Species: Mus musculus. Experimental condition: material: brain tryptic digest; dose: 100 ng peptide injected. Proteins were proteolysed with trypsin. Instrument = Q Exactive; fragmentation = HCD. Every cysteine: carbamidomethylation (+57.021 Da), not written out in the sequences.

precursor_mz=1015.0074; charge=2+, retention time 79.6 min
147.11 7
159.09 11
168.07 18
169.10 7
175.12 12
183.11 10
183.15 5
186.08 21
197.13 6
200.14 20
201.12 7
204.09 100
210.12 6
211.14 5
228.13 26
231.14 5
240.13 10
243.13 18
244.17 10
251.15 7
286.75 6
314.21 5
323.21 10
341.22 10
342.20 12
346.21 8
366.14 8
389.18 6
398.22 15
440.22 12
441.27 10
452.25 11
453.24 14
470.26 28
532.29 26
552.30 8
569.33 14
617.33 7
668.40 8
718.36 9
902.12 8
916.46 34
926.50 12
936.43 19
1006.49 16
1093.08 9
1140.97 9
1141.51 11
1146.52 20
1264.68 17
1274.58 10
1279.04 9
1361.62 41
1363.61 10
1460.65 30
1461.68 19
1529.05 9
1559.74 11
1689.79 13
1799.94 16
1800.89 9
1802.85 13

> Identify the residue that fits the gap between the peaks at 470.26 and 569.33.
Observed difference: 99.07. Matching residue: valine (V). Residue mass: 99.07.

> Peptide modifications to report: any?
No, none.

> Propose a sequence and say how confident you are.
QVLEVVSQDDPTWWQAK - 99%

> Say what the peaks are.
147.11: y1
346.21: y3
532.29: y4
718.36: y5
916.46: y7
1146.52: y9
1274.58: y10
1361.62: y11
1559.74: y13
228.13: b2
341.22: b3
470.26: b4
569.33: b5
668.40: b6
201.12: y2-17
210.12: b2-18
323.21: b3-18
452.25: b4-18
453.24: b4-17
552.30: b5-17
200.14: a2
1006.49: precursor-17^2
243.13: LE internal
342.20: VLE internal
441.27: VLEV internal
159.09: imm. W

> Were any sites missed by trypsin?
No missed cleavages.

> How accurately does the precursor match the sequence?
The error is +2.5 ppm relative to the theoretical m/z of 1015.0049.

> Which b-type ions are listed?
b2, b3, b4, b5 and b6.

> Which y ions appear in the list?
y1, y3, y4, y5, y7, y9, y10, y11 and y13.